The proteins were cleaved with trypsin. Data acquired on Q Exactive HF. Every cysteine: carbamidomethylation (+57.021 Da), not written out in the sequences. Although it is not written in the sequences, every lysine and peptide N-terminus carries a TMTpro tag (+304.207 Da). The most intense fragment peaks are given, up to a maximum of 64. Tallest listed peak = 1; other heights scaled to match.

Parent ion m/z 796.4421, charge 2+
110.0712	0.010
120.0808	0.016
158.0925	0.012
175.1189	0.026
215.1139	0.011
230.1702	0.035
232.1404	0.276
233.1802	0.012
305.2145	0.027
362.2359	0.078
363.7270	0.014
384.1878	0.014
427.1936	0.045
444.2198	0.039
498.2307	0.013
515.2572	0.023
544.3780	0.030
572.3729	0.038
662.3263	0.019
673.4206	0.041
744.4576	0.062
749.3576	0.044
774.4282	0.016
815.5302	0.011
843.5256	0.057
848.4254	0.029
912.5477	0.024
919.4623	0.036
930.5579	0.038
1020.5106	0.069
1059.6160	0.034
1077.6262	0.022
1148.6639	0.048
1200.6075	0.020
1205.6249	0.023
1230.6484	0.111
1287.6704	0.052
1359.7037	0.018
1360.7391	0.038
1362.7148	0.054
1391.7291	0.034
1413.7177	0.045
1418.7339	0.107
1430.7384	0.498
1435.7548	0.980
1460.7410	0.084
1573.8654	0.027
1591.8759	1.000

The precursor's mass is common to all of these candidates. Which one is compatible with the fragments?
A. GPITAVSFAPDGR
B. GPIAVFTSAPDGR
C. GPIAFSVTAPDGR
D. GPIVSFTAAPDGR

A, GPITAVSFAPDGR. Matched b and y ion counts: 19 for A, 11 for B, 11 for C and 11 for D.

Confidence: 99%
Fragment matches: 175.1189 y1 +R, 232.1404 y2 +G, 444.2198 y4 +PD, 515.2572 y5 +A, 662.3263 y6 +F, 749.3576 y7 +S, 848.4254 y8 +V, 919.4623 y9 +A, 1020.5106 y10 +T, 1230.6484 y12 +PI, 362.2359 b1 +G, 572.3729 b3 +PI, 673.4206 b4 +T, 744.4576 b5 +A, 843.5256 b6 +V, 930.5579 b7 +S, 1077.6262 b8 +F, 1148.6639 b9 +A, 1360.7391 b11 +PD, 158.0925 y1-NH3, 215.1139 y2-NH3, 427.1936 y4-NH3, 498.2307 y5-NH3, 912.5477 b7-H2O, 1059.6160 b8-H2O, 544.3780 a3, 815.5302 a6, 1591.8759 prec, 120.0808 imm(F), 305.2145 cleaved tag